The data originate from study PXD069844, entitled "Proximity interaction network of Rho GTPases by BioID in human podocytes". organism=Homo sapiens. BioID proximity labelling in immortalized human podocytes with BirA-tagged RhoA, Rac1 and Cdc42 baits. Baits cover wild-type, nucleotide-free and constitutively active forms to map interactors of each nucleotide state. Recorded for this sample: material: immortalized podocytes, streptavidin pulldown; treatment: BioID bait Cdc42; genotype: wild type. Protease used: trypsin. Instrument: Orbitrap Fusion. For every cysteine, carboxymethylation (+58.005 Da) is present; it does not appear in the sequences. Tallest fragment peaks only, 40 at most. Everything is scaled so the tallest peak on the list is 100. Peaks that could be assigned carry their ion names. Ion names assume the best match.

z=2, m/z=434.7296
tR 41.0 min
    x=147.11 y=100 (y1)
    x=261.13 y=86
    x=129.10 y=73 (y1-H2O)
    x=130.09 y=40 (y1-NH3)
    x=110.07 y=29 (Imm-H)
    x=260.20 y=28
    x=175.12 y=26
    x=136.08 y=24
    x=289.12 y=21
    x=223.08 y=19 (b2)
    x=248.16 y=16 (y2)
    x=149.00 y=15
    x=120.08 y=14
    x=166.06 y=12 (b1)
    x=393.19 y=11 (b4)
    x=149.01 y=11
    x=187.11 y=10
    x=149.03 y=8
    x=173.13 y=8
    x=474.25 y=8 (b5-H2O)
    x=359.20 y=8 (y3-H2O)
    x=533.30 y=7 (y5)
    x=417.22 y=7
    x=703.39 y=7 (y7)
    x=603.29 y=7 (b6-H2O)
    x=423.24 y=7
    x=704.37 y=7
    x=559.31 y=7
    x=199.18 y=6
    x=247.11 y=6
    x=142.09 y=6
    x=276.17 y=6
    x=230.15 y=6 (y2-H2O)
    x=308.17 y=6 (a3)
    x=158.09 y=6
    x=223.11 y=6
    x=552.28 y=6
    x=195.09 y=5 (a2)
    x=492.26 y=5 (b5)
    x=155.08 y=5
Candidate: [+27.9949]-HGLGVETK
Confidence: very likely
Close rivals: none found
PTMs: formylation on the N-terminus
Chemical formula: C37H61N11O13
Monoisotopic mass: 867.4450 Da
Precursor mass error: -0.4 ppm
Matched intensity: 53%
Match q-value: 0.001
Protein match: Junctophilin-1 (JPH1, Q9HDC5)
Taxon: Homo sapiens
Precursor neutral mass: 867.445 Da
Order taken from the database: none